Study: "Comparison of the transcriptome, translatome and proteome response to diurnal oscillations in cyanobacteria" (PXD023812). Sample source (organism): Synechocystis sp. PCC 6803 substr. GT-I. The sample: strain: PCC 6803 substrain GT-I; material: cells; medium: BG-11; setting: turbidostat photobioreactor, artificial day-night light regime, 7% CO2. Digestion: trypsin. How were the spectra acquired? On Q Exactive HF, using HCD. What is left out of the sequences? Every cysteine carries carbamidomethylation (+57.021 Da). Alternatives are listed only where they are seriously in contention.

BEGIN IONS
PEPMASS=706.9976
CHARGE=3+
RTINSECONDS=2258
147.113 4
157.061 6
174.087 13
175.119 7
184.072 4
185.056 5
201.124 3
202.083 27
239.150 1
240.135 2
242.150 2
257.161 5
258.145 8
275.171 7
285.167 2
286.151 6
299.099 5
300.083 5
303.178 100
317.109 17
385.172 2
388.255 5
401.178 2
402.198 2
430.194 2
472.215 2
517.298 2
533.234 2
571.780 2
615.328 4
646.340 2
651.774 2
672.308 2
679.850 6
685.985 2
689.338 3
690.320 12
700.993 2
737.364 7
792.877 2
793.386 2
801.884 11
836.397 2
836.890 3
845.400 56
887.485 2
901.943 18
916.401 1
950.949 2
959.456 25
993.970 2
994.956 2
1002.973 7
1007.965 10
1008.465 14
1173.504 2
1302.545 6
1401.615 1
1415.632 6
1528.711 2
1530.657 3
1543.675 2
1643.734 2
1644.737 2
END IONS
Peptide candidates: {"NSDISEDEARDLQEEIQK": "99%"}
Chemical formula: C85H139N25O38
Calculated mass: 2117.9713 Da
Precursor mass error: -0.1 ppm
Bonds covered: 14 of 17
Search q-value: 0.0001
Protein match: Ribosome-recycling factor (frr, P74456)
Protein's organism: Synechocystis sp.
Precursor neutral mass: 2117.971 Da
Residues whose order the peaks leave open: A9-D11, L12-Q13
Peak assignments: y1 (147.113) | y2 (275.171) | y3 (388.255) | y4 (517.298) | y5 (646.340) | y7 (887.485) | y10++ (615.328) | y11++ (679.850) | y12++ (737.364) | y13++ (801.884) | y14++ (845.400) | y15++ (901.943) | y16++ (959.456) | y17++ (1002.973) | b2 (202.083) | b3 (317.109) | b4 (430.194) | y2-H2O (257.161) | y2-NH3 (258.145) | y13-H2O++ (792.877) | y14-H2O++ (836.397) | y14-NH3++ (836.890) | y16-NH3++ (950.949) | y17-H2O++ (993.970) | b2-H2O (184.072) | b2-NH3 (185.056) | b3-H2O (299.099) | b3-NH3 (300.083) | a2 (174.087) | a4 (402.198) | prec-H2O+++ (700.993) | int(IS) (201.124) | int(LQ) (242.150) | int(DEAR) (472.215)